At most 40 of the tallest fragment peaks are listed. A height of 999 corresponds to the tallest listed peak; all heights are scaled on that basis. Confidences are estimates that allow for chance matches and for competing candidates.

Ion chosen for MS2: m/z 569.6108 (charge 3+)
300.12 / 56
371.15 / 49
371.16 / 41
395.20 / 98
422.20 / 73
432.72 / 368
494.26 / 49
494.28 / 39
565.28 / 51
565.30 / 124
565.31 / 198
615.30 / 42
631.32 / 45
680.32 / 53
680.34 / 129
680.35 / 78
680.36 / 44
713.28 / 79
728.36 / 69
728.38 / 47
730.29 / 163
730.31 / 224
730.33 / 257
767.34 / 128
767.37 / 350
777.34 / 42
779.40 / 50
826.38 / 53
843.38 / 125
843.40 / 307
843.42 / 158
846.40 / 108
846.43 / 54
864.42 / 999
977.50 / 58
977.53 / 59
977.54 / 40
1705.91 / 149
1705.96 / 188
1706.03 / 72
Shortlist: {"DPKM(+15.99)NGALPSDAVGYR": "90%"}
Modified residues: oxidation on M4
Mass error: +0.7 ppm
Bond coverage: 7 of 15
Source protein: Sodium-coupled neutral amino acid transporter 5 (SLC38A5, Q8WUX1)
Location: 5-20
Measured neutral mass: 1705.811 Da
Fragment ions:
300.12 / 56 n/a
371.15 / 49 n/a
371.16 / 41 internal-PSDA
395.20 / 98 y3
422.20 / 73 b8 2+
432.72 / 368 y8 2+
494.26 / 49 y4
494.28 / 39 n/a
565.28 / 51 n/a
565.30 / 124 n/a
565.31 / 198 y5
615.30 / 42 n/a
631.32 / 45 n/a
680.32 / 53 n/a
680.34 / 129 y6
680.35 / 78 n/a
680.36 / 44 n/a
713.28 / 79 n/a
728.36 / 69 n/a
728.38 / 47 n/a
730.29 / 163 n/a
730.31 / 224 b7
730.33 / 257 n/a
767.34 / 128 n/a
767.37 / 350 y7
777.34 / 42 n/a
779.40 / 50 b8-CH4SO
826.38 / 53 b8-NH3
843.38 / 125 n/a
843.40 / 307 b8
843.42 / 158 n/a
846.40 / 108 y8-H2O
846.43 / 54 n/a
864.42 / 999 y8
977.50 / 58 y9
977.53 / 59 n/a
977.54 / 40 n/a
1705.91 / 149 n/a
1705.96 / 188 n/a
1706.03 / 72 n/a

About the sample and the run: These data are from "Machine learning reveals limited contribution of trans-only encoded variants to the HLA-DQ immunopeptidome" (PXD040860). The sample under study is from Homo sapiens. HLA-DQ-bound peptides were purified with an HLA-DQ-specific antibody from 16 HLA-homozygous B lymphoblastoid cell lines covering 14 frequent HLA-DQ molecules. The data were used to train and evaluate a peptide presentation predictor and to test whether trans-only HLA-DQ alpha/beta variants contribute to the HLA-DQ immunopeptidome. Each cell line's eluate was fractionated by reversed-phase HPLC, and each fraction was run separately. Conditions of this sample: run type: fraction series; strain: IHW09043; material: HLA-homozygous B lymphoblastoid cells; medium: RPMI with 15% fetal bovine serum and sodium pyruvate; extract: HLA-DQ-bound peptides (SPVL3 antibody affinity eluate); fraction: RP-HPLC fraction 19. No protease was added before measurement. Spectra from TripleTOF 5600.